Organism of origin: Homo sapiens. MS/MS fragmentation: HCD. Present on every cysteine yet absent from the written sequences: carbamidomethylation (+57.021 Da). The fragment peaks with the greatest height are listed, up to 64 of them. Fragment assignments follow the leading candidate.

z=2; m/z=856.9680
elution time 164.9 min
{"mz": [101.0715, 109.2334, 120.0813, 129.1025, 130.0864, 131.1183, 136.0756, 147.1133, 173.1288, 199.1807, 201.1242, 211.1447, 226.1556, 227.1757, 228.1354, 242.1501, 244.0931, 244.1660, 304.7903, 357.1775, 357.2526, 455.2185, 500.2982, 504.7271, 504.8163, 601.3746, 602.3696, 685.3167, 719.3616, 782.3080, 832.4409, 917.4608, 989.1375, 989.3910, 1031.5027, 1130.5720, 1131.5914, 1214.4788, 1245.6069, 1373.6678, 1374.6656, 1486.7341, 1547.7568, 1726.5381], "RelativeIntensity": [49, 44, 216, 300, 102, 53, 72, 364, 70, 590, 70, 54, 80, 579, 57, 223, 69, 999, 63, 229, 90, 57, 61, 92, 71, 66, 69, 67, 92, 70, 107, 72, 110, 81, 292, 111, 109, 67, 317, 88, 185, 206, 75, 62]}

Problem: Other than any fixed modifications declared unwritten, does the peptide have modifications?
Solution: No reportable modification.

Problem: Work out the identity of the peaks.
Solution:
  101.0715 imm(Q)
  120.0813 imm(F)
  129.1025 y1-H2O
  130.0864 y1-NH3
  147.1133 y1
  199.1807 a2
  211.1447 internal IP
  226.1556 y2-H2O
  227.1757 b2
  242.1501 internal LQ
  244.0931 internal QD
  244.1660 y2
  357.1775 internal LQD
  357.2526 y3
  601.3746 y5
  917.4608 y8
  1031.5027 y9
  1130.5720 y10
  1245.6069 y11
  1373.6678 y12
  1486.7341 y13

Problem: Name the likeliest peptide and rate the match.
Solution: IILQDVNDNSPFIPK, confident, 99%